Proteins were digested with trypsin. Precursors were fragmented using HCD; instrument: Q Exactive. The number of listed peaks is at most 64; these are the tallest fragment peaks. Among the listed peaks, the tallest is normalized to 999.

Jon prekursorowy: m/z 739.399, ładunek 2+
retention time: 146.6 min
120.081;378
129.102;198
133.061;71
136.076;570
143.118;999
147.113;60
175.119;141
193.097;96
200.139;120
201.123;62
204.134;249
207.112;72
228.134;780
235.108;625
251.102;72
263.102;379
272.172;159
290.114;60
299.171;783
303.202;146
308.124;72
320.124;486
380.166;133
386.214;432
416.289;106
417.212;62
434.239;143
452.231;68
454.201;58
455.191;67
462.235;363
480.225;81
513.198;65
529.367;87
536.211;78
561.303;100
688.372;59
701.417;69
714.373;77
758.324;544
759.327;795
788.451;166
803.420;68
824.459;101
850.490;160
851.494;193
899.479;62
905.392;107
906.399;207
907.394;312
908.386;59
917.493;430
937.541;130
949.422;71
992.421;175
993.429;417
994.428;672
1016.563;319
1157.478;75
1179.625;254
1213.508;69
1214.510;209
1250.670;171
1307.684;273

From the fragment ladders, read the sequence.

Neutral precursor mass: 1476.783 Da, from m/z 739.399 at charge 2+.

y series read C-terminus first; origin at water plus a proton (19.018):
y1 147.113: +128.095 = K
y2 204.134: +57.021 = G
y3 303.202: +99.068 = V
y4 416.289: +113.087 = L/I
y5 529.367: +113.078 = L/I
y7 701.417: +172.050 = a gap, perhaps D + G
y8 788.451: +87.034 = S
y9 917.493: +129.042 = E
y10 1016.563: +99.070 = V
y11 1179.625: +163.062 = Y
y12 1250.670: +71.045 = A
y13 1307.684: +57.014 = G
Interval from the last y ion to the full peptide (MH+): 170.11 = L/I with the terminal +57.02

b ladder (N-terminus first), start = proton (1.007):
b2 228.134: +227.127 = a gap, perhaps A + R, or L/I + N, or Q + V
b3 299.171: +71.037 = A
b4 462.235: +163.064 = Y
b5 561.303: +99.068 = V
b 949.422: +388.119 = an unread stretch

These singly charged ions give only part of the sequence: (cam)-LGAYVES[172.050]LLVGK. Mass does not tell L from I, so L stands for either.

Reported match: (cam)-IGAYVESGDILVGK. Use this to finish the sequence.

172.050 Da is GD, whose residues add up to 172.048.
The peptide's calculated mass is 1476.782 Da.

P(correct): 0.90
Labelled peaks:
y1-H2O 129.102
imm(Y) 136.076
a1 143.118
y1 147.113
a2 200.139
y2 204.134
internal AY-CO 207.112
b2 228.134
internal AY 235.108
b3 299.171
y3 303.202
y8-NH3²⁺ 386.214
y4 416.289
a4 434.239
b4 462.235
y5 529.367
b5 561.303
y7 701.417
y8 788.451
y9-H2O 899.479
y9 917.493
b9 949.422
y10 1016.563
y11 1179.625
y12 1250.670
y13 1307.684